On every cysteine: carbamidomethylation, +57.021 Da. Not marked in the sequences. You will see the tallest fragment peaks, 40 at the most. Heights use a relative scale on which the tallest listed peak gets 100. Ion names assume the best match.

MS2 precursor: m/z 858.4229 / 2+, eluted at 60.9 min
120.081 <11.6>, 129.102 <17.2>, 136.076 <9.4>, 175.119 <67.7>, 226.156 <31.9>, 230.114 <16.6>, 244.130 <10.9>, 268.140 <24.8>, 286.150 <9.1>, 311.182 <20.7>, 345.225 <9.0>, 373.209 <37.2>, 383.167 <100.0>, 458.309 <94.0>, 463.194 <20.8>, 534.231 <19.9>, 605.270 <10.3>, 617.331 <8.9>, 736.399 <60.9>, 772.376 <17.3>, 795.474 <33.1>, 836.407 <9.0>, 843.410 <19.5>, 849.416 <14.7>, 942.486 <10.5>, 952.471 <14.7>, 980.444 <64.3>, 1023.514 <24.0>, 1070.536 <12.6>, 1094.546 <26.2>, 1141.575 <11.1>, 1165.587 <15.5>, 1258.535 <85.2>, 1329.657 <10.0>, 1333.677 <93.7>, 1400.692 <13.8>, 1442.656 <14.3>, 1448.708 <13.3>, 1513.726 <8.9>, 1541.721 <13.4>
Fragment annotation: y1 (175.119), y3 (345.225), y4 (458.309), y6 (736.399), y8 (952.471), y9 (1023.514), y10 (1094.546), y11 (1165.587), y13 (1333.677), y14 (1448.708), b2 (268.140), b3 (383.167), b10 (980.444), b12 (1258.535), b14 (1442.656), b15 (1541.721), b4-NH3 (463.194), b5-NH3 (534.231), b6-NH3 (605.270), a15 (1513.726), precursor-H2O^2+ (849.416), internal AAT (244.130), immonium Y (136.076)
Interpretation: [-17.0265]-QRDPAAAATDYDIAVR, 99%
Modified residues: cyclisation to pyroglutamate on the N-terminus; Molecular formula: C73H114N22O26; Calculated mass: 1714.8275 Da; Explained intensity: 74%

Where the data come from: The sample was prepared from Sporothrix sp. Proteolytic enzyme: trypsin. The measurements used Orbitrap Exploris 480 as the mass spectrometer and HCD for fragmentation.